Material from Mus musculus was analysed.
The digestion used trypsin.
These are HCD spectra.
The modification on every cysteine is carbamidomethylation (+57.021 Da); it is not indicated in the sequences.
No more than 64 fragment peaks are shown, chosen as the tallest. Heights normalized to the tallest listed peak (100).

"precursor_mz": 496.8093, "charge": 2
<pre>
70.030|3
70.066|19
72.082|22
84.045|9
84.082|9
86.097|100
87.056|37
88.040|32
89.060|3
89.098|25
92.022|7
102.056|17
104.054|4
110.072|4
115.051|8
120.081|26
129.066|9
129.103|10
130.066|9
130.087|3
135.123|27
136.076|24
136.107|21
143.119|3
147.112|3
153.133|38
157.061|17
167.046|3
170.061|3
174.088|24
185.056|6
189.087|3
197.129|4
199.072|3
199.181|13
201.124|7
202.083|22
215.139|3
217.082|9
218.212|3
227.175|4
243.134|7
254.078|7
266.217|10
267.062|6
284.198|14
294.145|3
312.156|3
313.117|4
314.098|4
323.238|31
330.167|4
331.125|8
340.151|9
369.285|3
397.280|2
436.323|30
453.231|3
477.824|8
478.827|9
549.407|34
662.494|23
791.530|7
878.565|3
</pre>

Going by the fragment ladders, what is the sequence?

Given a precursor m/z of 496.8093 and a charge of 2+, the neutral mass equals 991.604 Da.

The y ladder begins at 19.018 (water plus a proton) and is read from the C-terminus:
y1 153.133: +134.115 = K(+6.02)
y2 266.217: +113.084 = L/I
y3 323.238: +57.021 = G
y4 436.323: +113.085 = L/I
y5 549.407: +113.084 = L/I
y6 662.494: +113.087 = L/I
y7 791.530: +129.036 = E
y8 878.565: +87.035 = S
Subtract the last y ion from the whole peptide (MH+): 114.05 = N

With a proton (1.007) as the starting point, the b ladder from the N-terminus reads:
b2 202.083: +201.076 = tentatively N + S, order unknown
b3 331.125: +129.042 = E

Peptide match NSEILLGLK(+6); calc. mass 991.601 Da. The masses do not tell L from I, so that choice is not read from the ladders.

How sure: 0.99
Labelled peaks:
Imm-L/I	86.097
y1	153.133
a1	87.056
y5	549.407
y3	323.238
y4	436.323
y1-H2O	135.123
a2	174.088
y6	662.494
b2	202.083
y1-NH3	136.107
Imm-E	102.056
internal LLG	284.198
internal IL-CO	199.181
y2	266.217
internal SE	217.082
Imm-E-H2O	84.045
b3	331.125
y7	791.530
internal EI	243.134
b2-NH3	185.056
b3-H2O	313.117
b3-NH3	314.098
internal SEI	330.167
internal IL	227.175
internal SEI-H2O	312.156
internal SE-CO	189.087
y8	878.565
internal SE-H2O	199.072
internal EI-CO	215.139
internal ILLG	397.280